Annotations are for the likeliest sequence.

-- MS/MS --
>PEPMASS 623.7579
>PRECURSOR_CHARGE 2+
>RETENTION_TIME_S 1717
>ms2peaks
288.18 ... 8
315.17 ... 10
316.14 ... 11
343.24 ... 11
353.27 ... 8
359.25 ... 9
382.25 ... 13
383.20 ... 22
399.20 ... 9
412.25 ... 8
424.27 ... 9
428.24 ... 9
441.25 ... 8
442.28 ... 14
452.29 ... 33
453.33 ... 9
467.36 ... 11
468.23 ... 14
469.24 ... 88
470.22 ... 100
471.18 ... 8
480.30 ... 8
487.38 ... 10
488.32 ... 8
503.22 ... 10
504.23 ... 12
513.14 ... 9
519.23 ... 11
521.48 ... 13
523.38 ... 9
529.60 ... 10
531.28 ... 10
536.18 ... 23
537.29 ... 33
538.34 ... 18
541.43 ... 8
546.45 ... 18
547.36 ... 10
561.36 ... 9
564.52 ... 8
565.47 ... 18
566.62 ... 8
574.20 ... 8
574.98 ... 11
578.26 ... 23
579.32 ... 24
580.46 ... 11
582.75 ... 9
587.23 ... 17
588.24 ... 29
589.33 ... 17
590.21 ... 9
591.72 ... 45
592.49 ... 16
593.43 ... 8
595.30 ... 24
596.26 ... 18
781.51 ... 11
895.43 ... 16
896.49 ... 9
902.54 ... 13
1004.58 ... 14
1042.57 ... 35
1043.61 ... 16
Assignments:
ion	m/z
y5	579.32
y7	781.51
y8	895.43
y9	1042.57
y10^2	595.30
y5-H2O	561.36
b5-NH3	536.18
y5 13C	580.46
y8 13C	896.49
y9 13C	1043.61
Putative peptide: GM[Oxidation]FNSDMEATK
Est. probability: 90%
Modified residues: oxidation on M2 | Matched intensity: 17% | Cleavages seen: 5 of 10 | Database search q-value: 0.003 | From protein: Bms1-type G domain-containing protein (TCDM_07080, V5DBA6) | Protein positions: 991-1001 | Observed mass: 1245.501 Da | Order taken from the database: S5-D6, M7-K11

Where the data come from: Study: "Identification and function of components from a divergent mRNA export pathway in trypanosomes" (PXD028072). The sample was obtained from Trypanosoma cruzi Dm28c. The digestion used trypsin. The experiment used LTQ Orbitrap XL ETD as its mass spectrometer. Expect fragment mass errors of up to 0.5 m/z.